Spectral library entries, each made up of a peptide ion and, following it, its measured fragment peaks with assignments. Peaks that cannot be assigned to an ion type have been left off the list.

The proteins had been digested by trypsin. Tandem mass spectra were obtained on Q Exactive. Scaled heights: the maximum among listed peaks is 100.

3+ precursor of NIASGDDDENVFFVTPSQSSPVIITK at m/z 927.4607
199.108 ... 5 "internal-TP"
200.140 ... 100 "a2"
201.123 ... 7 "internal-VT"
219.149 ... 12 "internal-VF-CO"
228.135 ... 47 "b2"
244.093 ... 4 "internal-EN"
247.144 ... 6 "internal-VF"
248.161 ... 23 "y2"
267.150 ... 12 "internal-FF-CO"
295.145 ... 12 "internal-FF"
299.171 ... 18 "b3"
313.151 ... 13 "internal-PSQ"
361.244 ... 19 "y3"
474.329 ... 12 "y4"
487.215 ... 4 "internal-PSQSS"
495.260 ... 5 "internal-FFVT"
670.450 ... 31 "y6"
757.481 ... 17 "y7"
844.516 ... 27 "y8"
972.573 ... 7 "y9"
1031.389 ... 19 "b10"
1059.601 ... 13 "y10"
1112.453 ... 5 "b11-H2O"
1130.461 ... 36 "b11"
1156.659 ... 83 "y11"
1257.707 ... 27 "y12"
1277.528 ... 6 "b12"
ID confidence: 99%

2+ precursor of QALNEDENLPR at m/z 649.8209
101.072 ... 22 "a1"
172.108 ... 52 "a2"
175.119 ... 23 "y1"
182.093 ... 63 "b2-H2O"
183.077 ... 16 "b2-NH3"
200.103 ... 60 "b2"
228.135 ... 17 "internal-LN"
244.093 ... 16 "internal-NE"
255.145 ... 20 "y2-NH3"
272.172 ... 100 "y2"
295.177 ... 16 "b3-H2O"
296.161 ... 17 "b3-NH3"
313.188 ... 25 "b3"
385.256 ... 12 "y3"
409.220 ... 10 "b4-H2O"
410.203 ... 4 "b4-NH3"
499.299 ... 30 "y4"
539.247 ... 12 "b5-NH3"
610.331 ... 4 "y5-H2O"
628.342 ... 33 "y5"
640.814 ... 10 "parent-H2O^2"
653.289 ... 4 "b6-H2O"
743.370 ... 43 "y6"
854.403 ... 9 "y7-H2O"
872.412 ... 32 "y7"
896.375 ... 4 "b8-H2O"
969.426 ... 15 "y8-NH3"
986.455 ... 71 "y8"
1099.539 ... 51 "y9"
1170.573 ... 8 "y10"
ID confidence: 99%

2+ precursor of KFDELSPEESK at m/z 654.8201
101.108 ... 8 "a1"
102.055 ... 7 "imm(E)"
120.081 ... 6 "imm(F)"
129.102 ... 100 "y1-H2O"
130.086 ... 9 "y1-NH3"
147.113 ... 14 "y1"
199.108 ... 3 "internal-PE-CO"
216.135 ... 6 "y2-H2O"
227.103 ... 5 "internal-PE"
234.145 ... 19 "y2"
276.170 ... 2 "b2"
345.177 ... 7 "y3-H2O"
356.145 ... 8 "internal-PEE"
363.187 ... 6 "y3"
391.197 ... 4 "b3"
392.146 ... 2 "internal-FDE"
443.177 ... 6 "internal-SPEE"
589.283 ... 27 "y5"
658.301 ... 2 "y6-H2O"
676.315 ... 15 "y6"
702.344 ... 2 "b6-H2O"
720.356 ... 5 "b6"
789.399 ... 8 "y7"
918.439 ... 5 "y8"
946.451 ... 2 "b8"
1033.466 ... 15 "y9"
1180.537 ... 9 "y10"
ID confidence: 99%

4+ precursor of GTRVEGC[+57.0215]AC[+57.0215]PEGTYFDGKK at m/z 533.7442
147.113 ... 73 "y1"
186.124 ... 40 "internal-GK"
199.108 ... 100 "internal-PE-CO"
204.080 ... 12 "internal-C[+57.0215]A-CO"
218.059 ... 12 "internal-GC[+57.0215]"
227.103 ... 58 "internal-PE"
232.075 ... 29 "internal-C[+57.0215]A"
284.124 ... 10 "internal-PEG"
301.150 ... 11 "internal-DGK"
315.177 ... 26 "b3"
332.229 ... 58 "y3"
385.172 ... 14 "internal-PEGT"
447.256 ... 32 "y4"
515.293 ... 11 "a5"
543.288 ... 55 "b5"
594.323 ... 42 "y5"
600.309 ... 39 "b6"
757.386 ... 14 "y6"
760.340 ... 45 "b7"
803.384 ... 48 "a8"
831.378 ... 46 "b8"
915.457 ... 68 "y8"
1026.485 ... 13 "y9-H2O"
1044.498 ... 36 "y9"
ID confidence: 99%